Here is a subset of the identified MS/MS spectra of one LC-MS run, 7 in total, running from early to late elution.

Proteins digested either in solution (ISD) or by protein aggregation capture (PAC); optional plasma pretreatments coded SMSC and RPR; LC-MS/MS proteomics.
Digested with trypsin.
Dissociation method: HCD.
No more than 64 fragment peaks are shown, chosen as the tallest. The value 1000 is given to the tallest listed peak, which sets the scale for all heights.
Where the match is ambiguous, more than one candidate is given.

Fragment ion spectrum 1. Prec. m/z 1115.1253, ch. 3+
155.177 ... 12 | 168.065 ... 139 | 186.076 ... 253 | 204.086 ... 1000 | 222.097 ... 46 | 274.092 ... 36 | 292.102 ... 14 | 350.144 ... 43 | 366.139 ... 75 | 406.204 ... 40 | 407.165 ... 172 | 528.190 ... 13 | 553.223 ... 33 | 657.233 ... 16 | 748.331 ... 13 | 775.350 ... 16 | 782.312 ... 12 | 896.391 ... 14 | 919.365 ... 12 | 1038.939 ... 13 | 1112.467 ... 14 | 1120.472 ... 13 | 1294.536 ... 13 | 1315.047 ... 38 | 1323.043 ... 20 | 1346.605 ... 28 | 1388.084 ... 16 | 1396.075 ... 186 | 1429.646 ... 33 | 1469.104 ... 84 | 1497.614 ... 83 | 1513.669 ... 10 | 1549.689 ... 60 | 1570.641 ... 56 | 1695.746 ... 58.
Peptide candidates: {"NVTLHC[+57.0215]TDGSSR carrying about 1997 Da of N-glycan of unsettled composition": "90%"}
Assigned peaks:
m/z 168.065: ox HexNAc-2H2O
m/z 186.076: ox HexNAc-H2O
m/z 204.086: ox HexNAc
m/z 366.139: ox HexHexNAc
m/z 406.204: y(4)
m/z 528.190: ox Hex2HexNAc
m/z 775.350: Y1²⁺
m/z 782.312: y(7)
m/z 919.365: y(8)
m/z 1038.939: Y4²⁺
m/z 1346.605: Y0
m/z 1549.689: Y1
m/z 1695.746: Y1+Fuc

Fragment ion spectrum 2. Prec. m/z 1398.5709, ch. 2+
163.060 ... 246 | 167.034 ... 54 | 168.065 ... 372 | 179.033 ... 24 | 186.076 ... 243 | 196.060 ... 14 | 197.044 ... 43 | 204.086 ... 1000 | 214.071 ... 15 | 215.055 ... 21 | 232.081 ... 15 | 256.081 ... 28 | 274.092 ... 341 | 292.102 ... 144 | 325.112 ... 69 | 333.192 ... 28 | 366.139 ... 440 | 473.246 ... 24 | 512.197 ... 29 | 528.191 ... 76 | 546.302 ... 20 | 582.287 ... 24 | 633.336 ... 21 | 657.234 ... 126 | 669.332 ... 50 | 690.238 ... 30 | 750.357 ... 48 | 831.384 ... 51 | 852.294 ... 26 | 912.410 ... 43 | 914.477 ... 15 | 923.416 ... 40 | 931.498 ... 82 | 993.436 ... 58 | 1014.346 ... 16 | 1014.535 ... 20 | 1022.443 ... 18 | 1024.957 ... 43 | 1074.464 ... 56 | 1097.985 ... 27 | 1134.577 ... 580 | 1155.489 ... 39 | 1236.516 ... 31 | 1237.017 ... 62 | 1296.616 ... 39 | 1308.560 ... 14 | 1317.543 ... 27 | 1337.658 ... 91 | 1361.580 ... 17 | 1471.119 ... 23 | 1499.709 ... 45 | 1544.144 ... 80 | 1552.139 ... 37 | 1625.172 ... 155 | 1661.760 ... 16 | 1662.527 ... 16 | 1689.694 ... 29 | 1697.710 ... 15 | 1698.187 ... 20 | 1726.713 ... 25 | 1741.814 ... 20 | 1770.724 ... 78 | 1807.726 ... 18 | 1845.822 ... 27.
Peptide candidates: {"ANLSGGVWK carrying about 1865 Da of N-glycan of unsettled composition": "90%"}
Assigned peaks:
m/z 168.065: ox HexNAc-2H2O
m/z 186.076: ox HexNAc-H2O
m/z 204.086: ox HexNAc
m/z 333.192: y(2)
m/z 366.139: ox HexHexNAc
m/z 528.191: ox Hex2HexNAc
m/z 546.302: y(5)
m/z 582.287: b(7)-NH3
m/z 633.336: y(6)
m/z 669.332: Y2²⁺
m/z 750.357: Y3²⁺
m/z 831.384: Y4²⁺
m/z 912.410: Y5²⁺
m/z 931.498: Y0
m/z 1134.577: Y1
m/z 1337.658: Y2
m/z 1499.709: Y3
m/z 1661.760: Y4

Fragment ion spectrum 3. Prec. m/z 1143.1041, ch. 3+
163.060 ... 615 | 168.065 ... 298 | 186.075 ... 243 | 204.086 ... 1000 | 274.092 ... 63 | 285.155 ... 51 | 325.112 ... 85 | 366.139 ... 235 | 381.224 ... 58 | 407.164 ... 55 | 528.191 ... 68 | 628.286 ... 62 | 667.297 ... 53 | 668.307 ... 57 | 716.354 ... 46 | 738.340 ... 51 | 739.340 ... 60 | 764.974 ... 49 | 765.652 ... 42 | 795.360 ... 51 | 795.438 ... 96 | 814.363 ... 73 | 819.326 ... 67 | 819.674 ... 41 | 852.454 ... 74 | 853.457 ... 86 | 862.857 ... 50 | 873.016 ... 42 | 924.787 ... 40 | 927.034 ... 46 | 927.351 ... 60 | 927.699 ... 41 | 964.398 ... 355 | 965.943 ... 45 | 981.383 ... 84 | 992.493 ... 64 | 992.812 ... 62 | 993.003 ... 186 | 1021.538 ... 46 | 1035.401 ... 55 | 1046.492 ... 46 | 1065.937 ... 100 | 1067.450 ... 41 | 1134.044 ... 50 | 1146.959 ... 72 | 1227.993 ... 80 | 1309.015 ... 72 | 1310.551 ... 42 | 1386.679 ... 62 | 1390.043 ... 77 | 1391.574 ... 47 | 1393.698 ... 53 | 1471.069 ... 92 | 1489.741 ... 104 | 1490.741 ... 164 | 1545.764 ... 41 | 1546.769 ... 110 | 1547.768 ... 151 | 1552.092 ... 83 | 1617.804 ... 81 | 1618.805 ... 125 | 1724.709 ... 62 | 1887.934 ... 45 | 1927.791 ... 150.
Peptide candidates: {"C[+57.0215]SGN[+1702.5813]ESYLWSC[+57.0215]PHK": "90%"}
Calculated monoisotopic mass: 3426.2896 Da; Backbone bonds with an ion: 4 of 13; Order not shown by the fragments: C1-S2, G3-L8, S10-C11, P12-K14
Assigned peaks:
m/z 168.065: ox HexNAc-2H2O
m/z 186.075: ox HexNAc-H2O
m/z 204.086: ox HexNAc
m/z 366.139: ox HexHexNAc
m/z 381.224: y(3)
m/z 528.191: ox Hex2HexNAc
m/z 628.286: y(5)
m/z 739.340: y(12)²⁺
m/z 764.974: Y3³⁺
m/z 814.363: y(6)
m/z 862.857: Y0²⁺
m/z 873.016: Y5³⁺
m/z 964.398: Y1²⁺
m/z 1065.937: Y2²⁺
m/z 1146.959: Y3²⁺
m/z 1227.993: Y4²⁺
m/z 1309.015: Y5²⁺
m/z 1724.709: Y0
m/z 1927.791: Y1

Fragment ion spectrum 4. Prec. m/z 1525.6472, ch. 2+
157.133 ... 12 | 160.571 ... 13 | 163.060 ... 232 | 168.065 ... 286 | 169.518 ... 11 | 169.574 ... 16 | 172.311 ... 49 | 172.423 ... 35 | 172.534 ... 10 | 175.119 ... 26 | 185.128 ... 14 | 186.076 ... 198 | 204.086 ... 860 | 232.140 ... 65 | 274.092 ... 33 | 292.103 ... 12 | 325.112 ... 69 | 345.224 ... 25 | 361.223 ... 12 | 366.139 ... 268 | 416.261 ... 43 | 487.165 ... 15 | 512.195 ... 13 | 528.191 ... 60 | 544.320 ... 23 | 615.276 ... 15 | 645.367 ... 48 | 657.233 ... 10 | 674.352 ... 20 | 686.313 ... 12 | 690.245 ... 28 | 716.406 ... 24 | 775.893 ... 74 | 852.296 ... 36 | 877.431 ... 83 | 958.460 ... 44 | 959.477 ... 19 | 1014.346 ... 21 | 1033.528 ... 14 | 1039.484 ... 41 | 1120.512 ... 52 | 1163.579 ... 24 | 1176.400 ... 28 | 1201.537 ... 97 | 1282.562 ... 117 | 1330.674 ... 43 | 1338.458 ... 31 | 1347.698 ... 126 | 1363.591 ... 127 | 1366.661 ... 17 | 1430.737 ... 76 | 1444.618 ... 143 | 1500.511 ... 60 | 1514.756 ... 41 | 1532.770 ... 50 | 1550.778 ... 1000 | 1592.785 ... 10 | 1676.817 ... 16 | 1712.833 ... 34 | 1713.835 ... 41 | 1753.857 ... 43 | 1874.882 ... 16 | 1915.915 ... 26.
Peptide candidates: {"ALGFENATQALGR carrying about 1703 Da of N-glycan of unsettled composition": "90%"}
Assigned peaks:
m/z 157.133: a(2)
m/z 168.065: ox HexNAc-2H2O
m/z 175.119: y(1)
m/z 185.128: b(2)
m/z 186.076: ox HexNAc-H2O
m/z 204.086: ox HexNAc
m/z 232.140: y(2)
m/z 345.224: y(3)
m/z 366.139: ox HexHexNAc
m/z 416.261: y(4)
m/z 528.191: ox Hex2HexNAc
m/z 544.320: y(5)
m/z 615.276: b(6)-NH3
m/z 645.367: y(6)
m/z 674.352: Y0²⁺
m/z 686.313: b(7)-NH3
m/z 716.406: y(7)
m/z 775.893: Y1²⁺
m/z 877.431: Y2²⁺
m/z 958.460: Y3²⁺
m/z 1039.484: Y4²⁺
m/z 1120.512: Y5²⁺
m/z 1163.579: y(11)
m/z 1347.698: Y0
m/z 1550.778: Y1
m/z 1753.857: Y2
m/z 1915.915: Y3

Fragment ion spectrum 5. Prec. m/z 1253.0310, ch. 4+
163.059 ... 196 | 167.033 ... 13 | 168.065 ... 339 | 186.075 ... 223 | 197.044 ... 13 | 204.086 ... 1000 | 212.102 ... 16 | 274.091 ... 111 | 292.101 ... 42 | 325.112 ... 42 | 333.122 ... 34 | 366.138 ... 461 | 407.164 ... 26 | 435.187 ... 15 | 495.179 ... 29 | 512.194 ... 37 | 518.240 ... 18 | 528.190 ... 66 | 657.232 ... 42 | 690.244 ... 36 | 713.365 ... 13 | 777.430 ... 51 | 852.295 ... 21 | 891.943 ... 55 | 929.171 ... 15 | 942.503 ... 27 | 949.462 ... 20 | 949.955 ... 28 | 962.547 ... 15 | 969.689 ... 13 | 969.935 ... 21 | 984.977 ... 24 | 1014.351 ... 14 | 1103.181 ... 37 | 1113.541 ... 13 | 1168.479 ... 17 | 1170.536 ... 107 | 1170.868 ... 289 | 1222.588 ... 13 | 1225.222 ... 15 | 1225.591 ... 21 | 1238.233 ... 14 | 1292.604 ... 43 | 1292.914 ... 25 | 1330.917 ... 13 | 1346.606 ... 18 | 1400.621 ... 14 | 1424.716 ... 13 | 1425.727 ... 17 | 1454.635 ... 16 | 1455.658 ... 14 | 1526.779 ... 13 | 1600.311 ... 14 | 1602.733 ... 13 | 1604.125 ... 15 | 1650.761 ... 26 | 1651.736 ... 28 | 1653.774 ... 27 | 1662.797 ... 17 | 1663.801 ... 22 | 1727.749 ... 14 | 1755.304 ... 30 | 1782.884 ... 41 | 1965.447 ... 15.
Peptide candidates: {"FTADMLQNC[+57.0215]SGLADPNFGFEEGKPC[+57.0215]FIIK, glycosylated (about 1703 Da of glycan, composition uncertain)": "90%"}
Assigned peaks:
m/z 168.065: ox HexNAc-2H2O
m/z 186.075: ox HexNAc-H2O
m/z 204.086: ox HexNAc
m/z 212.102: internal-PN
m/z 366.138: ox HexHexNAc
m/z 435.187: b(4)
m/z 518.240: internal-PC[+57.0215]FI
m/z 528.190: ox Hex2HexNAc
m/z 777.430: y(6)
m/z 891.943: y(15)²⁺
m/z 949.462: y(16)²⁺
m/z 962.547: y(8)
m/z 984.977: y(17)²⁺
m/z 1113.541: y(20)²⁺
m/z 1168.479: b(10)
m/z 1170.536: Y1³⁺
m/z 1170.868: Y1³⁺ isotope
m/z 1238.233: Y2³⁺
m/z 1424.716: y(12)
m/z 1425.727: y(12) isotope
m/z 1653.774: Y0²⁺
m/z 1755.304: Y1²⁺
m/z 1782.884: y(15)

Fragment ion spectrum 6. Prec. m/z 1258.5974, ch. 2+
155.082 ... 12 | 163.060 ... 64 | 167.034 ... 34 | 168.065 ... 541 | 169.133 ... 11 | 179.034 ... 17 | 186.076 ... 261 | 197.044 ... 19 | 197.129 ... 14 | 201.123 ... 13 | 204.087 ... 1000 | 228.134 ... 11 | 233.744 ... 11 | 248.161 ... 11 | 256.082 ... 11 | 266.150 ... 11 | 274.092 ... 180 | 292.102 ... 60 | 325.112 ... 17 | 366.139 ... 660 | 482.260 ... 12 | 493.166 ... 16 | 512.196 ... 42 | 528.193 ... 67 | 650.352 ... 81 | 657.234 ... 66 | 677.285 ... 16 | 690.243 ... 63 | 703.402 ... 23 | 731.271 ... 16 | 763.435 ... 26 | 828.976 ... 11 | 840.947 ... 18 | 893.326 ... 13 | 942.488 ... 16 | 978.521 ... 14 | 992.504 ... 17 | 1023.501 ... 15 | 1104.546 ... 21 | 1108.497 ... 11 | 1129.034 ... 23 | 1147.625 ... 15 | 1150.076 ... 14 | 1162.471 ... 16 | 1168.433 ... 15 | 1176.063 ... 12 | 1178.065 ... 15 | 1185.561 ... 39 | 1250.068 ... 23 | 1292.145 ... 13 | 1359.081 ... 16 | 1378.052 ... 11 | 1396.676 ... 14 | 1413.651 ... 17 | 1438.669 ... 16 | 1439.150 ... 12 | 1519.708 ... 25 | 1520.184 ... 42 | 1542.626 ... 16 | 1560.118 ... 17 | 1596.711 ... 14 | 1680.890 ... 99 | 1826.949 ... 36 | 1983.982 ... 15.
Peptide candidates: {"LNWTSLLPASFTK with an N-glycan of about 1038 Da, composition not settled": "90%"}
Assigned peaks:
m/z 168.065: ox HexNAc-2H2O
m/z 186.076: ox HexNAc-H2O
m/z 201.123: internal-SL
m/z 204.087: ox HexNAc
m/z 228.134: b(2)
m/z 248.161: y(2)
m/z 366.139: ox HexHexNAc
m/z 482.260: y(4)
m/z 512.196: ox HexHexNAcFuc
m/z 528.193: ox Hex2HexNAc
m/z 650.352: y(6)
m/z 763.435: y(7)
m/z 840.947: Y1²⁺
m/z 942.488: Y2²⁺
m/z 1104.546: Y4²⁺
m/z 1185.561: Y5²⁺
m/z 1680.890: Y1
m/z 1826.949: Y1+Fuc

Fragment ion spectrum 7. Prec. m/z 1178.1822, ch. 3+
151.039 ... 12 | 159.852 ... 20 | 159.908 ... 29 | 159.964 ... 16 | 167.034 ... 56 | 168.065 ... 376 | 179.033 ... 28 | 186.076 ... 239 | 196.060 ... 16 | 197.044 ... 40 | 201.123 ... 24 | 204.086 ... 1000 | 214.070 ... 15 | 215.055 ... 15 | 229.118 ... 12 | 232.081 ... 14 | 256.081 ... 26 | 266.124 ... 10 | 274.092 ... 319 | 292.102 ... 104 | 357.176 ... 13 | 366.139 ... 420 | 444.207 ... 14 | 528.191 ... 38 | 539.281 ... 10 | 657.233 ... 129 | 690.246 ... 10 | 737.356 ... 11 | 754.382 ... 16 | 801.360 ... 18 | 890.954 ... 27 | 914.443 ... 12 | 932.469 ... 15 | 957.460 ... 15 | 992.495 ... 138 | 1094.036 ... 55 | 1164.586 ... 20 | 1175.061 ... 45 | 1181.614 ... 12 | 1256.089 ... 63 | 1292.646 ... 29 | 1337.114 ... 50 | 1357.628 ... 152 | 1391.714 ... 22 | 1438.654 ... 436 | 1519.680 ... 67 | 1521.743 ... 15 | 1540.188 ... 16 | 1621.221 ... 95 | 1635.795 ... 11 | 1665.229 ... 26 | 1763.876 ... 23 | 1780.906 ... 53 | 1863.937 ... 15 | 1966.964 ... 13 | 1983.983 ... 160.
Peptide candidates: {"DLQSLEDILHQVEN[+1751.6242]K": "90%"}
Calculated monoisotopic mass: 3531.5245 Da; Backbone bonds with an ion: 9 of 14; Order not shown by the fragments: D1-L2, L5-D7, E13-K15
Assigned peaks:
m/z 168.065: ox HexNAc-2H2O
m/z 186.076: ox HexNAc-H2O
m/z 201.123: a(2)
m/z 204.086: ox HexNAc
m/z 229.118: b(2)
m/z 266.124: internal-HQ
m/z 274.092: ox NeuAc-H2O
m/z 292.102: ox NeuAc
m/z 357.176: b(3)
m/z 366.139: ox HexHexNAc
m/z 444.207: b(4)
m/z 528.191: ox Hex2HexNAc
m/z 539.281: b(5)-H2O
m/z 657.233: ox HexHexNAcNeuAc
m/z 737.356: y(6)-NH3
m/z 754.382: y(6)
m/z 801.360: b(7)
m/z 890.954: Y0²⁺
m/z 914.443: b(8)
m/z 992.495: Y1²⁺
m/z 1094.036: Y2²⁺
m/z 1164.586: b(10)
m/z 1175.061: Y3²⁺
m/z 1256.089: Y4²⁺
m/z 1292.646: b(11)
m/z 1337.114: Y5²⁺
m/z 1391.714: b(12)
m/z 1780.906: Y0
m/z 1983.983: Y1